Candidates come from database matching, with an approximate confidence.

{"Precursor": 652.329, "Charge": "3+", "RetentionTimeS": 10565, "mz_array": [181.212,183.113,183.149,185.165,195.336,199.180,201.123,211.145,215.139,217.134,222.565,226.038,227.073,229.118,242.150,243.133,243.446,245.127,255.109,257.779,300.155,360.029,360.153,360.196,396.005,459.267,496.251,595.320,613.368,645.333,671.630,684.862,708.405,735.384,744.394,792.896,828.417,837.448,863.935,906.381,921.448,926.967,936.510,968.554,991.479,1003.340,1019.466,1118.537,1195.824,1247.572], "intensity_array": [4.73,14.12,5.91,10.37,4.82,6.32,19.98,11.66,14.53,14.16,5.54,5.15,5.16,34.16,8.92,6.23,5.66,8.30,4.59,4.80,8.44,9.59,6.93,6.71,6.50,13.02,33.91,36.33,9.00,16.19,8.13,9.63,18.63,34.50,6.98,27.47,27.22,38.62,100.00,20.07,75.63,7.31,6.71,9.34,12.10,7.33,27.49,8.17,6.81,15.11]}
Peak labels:
| m/z | ion |
|---|---|
| 201.123 | a2 |
| 215.139 | int. EL-CO |
| 229.118 | b2 |
| 243.133 | int. EL |
| 245.127 | y2-NH3 |
| 300.155 | b3 |
| 496.251 | y4 |
| 595.320 | y5 |
| 684.862 | y12 2+ |
| 708.405 | y6 |
| 735.384 | y13 2+ |
| 792.896 | y14 2+ |
| 828.417 | y15 2+ |
| 837.448 | y7 |
| 863.935 | y16 2+ |
| 906.381 | b9 |
| 921.448 | y17 2+ |
| 936.510 | y8 |
| 1019.466 | b10 |
| 1118.537 | b11 |
| 1247.572 | b12 |
Interpretation: IDAADTPAELVELVYASR, carrying a sodium ion in place of a proton (+21.982 Da) at an undetermined site
Confidence: probable
Not ruled out: nothing close
Organism: Chlorobaculum tepidum
Neutral mass: 1953.965 Da

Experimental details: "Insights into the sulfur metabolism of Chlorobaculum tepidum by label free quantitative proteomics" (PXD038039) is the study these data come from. Sampled organism(s): Chlorobaculum tepidum TLS. Sample details: material: whole cell lysate; time: 40 hours post incubation. The proteins underwent trypsin digestion. For these spectra the fragmentation method was HCD.